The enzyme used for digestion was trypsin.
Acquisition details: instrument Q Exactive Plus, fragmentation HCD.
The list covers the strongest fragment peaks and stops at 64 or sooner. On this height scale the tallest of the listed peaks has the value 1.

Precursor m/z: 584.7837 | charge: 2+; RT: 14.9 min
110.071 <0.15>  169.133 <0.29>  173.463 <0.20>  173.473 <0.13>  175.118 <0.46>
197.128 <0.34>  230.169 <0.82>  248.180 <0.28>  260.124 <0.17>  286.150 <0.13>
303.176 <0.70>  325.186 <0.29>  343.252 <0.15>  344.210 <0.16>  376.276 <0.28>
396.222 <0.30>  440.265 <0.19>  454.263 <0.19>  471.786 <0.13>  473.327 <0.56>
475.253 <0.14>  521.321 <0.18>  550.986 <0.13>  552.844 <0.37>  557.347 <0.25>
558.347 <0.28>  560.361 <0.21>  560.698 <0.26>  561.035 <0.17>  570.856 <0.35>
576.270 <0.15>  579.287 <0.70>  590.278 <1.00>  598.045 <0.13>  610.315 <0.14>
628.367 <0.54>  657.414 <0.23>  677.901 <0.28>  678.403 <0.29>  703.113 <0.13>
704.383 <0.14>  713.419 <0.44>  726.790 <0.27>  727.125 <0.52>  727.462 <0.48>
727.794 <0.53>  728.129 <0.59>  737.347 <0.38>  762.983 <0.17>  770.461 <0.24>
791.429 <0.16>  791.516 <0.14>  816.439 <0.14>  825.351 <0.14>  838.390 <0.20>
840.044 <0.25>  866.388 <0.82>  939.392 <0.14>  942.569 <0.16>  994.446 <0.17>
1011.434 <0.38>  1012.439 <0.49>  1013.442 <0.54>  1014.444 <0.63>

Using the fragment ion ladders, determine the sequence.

Converting the precursor at m/z 584.7837 (2+) to neutral mass gives 1167.553 Da.

y ladder (C-terminus first), start = water + proton (19.018):
y1 175.118: +156.100 = R
y2 303.176: +128.058 = Q
y4 579.287: +276.111 = a gap that fits E + F (order open)
y6 825.351: +246.064 = a gap that fits D + M (order open)
From the last y ion up to MH+: 343.21 = N with the terminal +229.16

From the N-terminus, the b series, with one proton (1.007) as its origin:
b1 344.210: +343.203 = N with the terminal +229.16
b2 475.253: +131.043 = M
b3 590.278: +115.025 = D
b4 737.347: +147.069 = F
b5 866.388: +129.041 = E
b6 994.446: +128.058 = Q
Gap from the last b ion to MH+ - H2O: 156.10 = R

matched_peptide = (tmt)-NMDFEQR; calculated_mass = 1167.555 Da.

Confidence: near certain, 99%
Ions assigned:
- 175.12: y1+
- 230.17: intact tag
- 286.15: y2-NH3+
- 303.18: y2+
- 344.21: b1+
- 475.25: b2+
- 576.27: prec-NH3++
- 579.29: y4+
- 590.28: b3+
- 737.35: b4+
- 825.35: y6+
- 838.39: a5+
- 866.39: b5+
- 994.45: b6+